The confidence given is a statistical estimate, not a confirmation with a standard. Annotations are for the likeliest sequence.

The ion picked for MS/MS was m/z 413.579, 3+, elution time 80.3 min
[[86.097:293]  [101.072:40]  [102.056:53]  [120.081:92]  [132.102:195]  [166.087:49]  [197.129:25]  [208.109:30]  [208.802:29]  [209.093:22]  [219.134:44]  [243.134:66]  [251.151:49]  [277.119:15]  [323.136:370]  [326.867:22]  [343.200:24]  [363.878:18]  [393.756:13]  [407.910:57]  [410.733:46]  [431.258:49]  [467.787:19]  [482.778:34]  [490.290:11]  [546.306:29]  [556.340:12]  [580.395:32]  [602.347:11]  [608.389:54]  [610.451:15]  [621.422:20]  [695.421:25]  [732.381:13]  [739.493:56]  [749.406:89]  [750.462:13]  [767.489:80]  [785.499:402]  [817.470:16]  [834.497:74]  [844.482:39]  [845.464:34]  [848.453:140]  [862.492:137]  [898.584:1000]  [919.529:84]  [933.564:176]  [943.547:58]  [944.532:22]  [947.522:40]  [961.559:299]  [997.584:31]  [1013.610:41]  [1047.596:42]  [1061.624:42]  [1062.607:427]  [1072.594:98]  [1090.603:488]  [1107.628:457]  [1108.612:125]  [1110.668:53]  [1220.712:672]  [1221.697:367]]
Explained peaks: y7 (898.584); b9-17 (1090.603); b9 (1107.628); y6 (785.499); b3-18 (323.136); b8-17 (961.559); Imm-L/I (86.097); y1 (132.102); b7-17 (862.492); b6-17 (749.406); y6-18 (767.489); y2-18 (243.134); y9 (1110.668); Imm-E (102.056); b7-18^2 (431.258); y8 (1013.610); a1 (101.072); b2-18 (208.109); b2-17 (209.093)
Best candidate: QPDLRRIVEL 0.99
Modified residues: none; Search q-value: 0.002; Protein match: Enhancer of mRNA-decapping protein 4 (EDC4, Q6P2E9); Order not shown by the fragments: R5-E9

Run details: Taxonomy: Homo sapiens. These are peptides measured without any protease digest. The measurements were made on Q Exactive HF.